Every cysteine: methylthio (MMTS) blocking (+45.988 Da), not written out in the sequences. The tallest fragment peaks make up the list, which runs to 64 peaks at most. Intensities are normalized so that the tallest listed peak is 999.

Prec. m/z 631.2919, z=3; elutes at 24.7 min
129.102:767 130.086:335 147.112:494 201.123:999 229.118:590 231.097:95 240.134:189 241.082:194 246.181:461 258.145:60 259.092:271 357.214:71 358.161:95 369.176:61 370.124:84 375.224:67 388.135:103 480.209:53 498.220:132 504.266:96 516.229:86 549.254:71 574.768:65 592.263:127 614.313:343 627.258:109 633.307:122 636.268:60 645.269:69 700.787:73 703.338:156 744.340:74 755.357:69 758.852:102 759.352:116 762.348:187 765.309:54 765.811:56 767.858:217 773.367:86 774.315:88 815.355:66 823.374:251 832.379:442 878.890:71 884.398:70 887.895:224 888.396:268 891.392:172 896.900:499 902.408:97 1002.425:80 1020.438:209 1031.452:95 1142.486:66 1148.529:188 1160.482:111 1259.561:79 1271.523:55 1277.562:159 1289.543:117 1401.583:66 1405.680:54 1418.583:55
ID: VEEEKEKEEEEEEVK (99%)
Mass error: -2.3 ppm; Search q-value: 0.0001; Precursor neutral mass: 1890.854 Da
Peak assignments:
129.102 767 y1-H2O+
130.086 335 y1-NH3+
147.112 494 y1+
201.123 999 a2+
229.118 590 b2+
231.097 95 internal EE-CO
240.134 189 internal EK-H2O
241.082 194 internal EE-H2O
246.181 461 y2+
258.145 60 internal EK
259.092 271 internal EE
357.214 71 y3-H2O+
358.161 95 b3+
369.176 61 unknown
370.124 84 internal EEE-H2O
375.224 67 y3+
388.135 103 internal EEE
480.209 53 unknown
498.220 132 unknown
504.266 96 y4+
516.229 86 internal EEEK
549.254 71 unknown
574.768 65 y9++
592.263 127 unknown
614.313 343 unknown
627.258 109 unknown
633.307 122 y5+
636.268 60 unknown
645.269 69 unknown
700.787 73 unknown
703.338 156 y11++
744.340 74 b6+
755.357 69 unknown
758.852 102 y12-H2O++
759.352 116 y12-NH3++
762.348 187 y6+
765.309 54 unknown
765.811 56 unknown
767.858 217 y12++
773.367 86 unknown
774.315 88 unknown
815.355 66 unknown
823.374 251 y13-H2O++
832.379 442 y13++
878.890 71 unknown
884.398 70 unknown
887.895 224 y14-H2O++
888.396 268 y14-H2O++ M+1
891.392 172 y7+
896.900 499 y14++
902.408 97 unknown
1002.425 80 y8-H2O+
1020.438 209 y8+
1031.452 95 unknown
1142.486 66 unknown
1148.529 188 y9+
1160.482 111 unknown
1259.561 79 b10+
1271.523 55 unknown
1277.562 159 y10+
1289.543 117 unknown
1401.583 66 unknown
1405.680 54 unknown
1418.583 55 unknown

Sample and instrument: Source organism: Marchantia polymorpha. The protease here was trypsin. Mass spectrometer: Orbitrap Exploris 480. Fragmentation method: HCD.